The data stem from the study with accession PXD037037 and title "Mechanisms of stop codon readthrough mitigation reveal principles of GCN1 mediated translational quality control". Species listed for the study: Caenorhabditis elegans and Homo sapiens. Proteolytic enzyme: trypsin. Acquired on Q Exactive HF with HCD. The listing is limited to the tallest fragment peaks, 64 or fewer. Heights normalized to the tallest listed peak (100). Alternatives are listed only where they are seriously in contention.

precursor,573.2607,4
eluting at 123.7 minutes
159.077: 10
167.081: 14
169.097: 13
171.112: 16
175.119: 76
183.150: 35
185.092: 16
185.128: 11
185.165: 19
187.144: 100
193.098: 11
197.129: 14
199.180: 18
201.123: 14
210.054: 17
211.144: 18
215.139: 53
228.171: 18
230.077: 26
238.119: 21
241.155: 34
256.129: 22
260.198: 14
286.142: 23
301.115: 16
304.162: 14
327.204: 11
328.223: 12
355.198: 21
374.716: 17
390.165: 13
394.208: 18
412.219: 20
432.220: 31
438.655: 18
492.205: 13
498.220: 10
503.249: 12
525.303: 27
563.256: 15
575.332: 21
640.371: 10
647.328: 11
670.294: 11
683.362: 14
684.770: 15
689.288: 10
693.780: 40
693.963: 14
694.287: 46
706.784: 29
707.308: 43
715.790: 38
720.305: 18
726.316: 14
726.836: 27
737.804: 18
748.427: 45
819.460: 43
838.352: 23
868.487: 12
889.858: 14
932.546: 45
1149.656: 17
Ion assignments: 175.119 y1, 304.162 y2, 432.220 y3, 563.256 y4, 707.308 y6, 838.352 y7, 737.804 y13++, 211.144 b2, 525.303 b6, 183.150 a2, 238.119 int PSA-H2O, 256.129 int PSA, 355.198 int PSAV, 412.219 int PSAVG
Peptide matches:
1) IPSAVGYQPTLATDMGSMQER and a calcium ion in place of two protons (+37.947 Da), position not fixed by the fragments	0.90
Precursor neutral mass: 2289.014 Da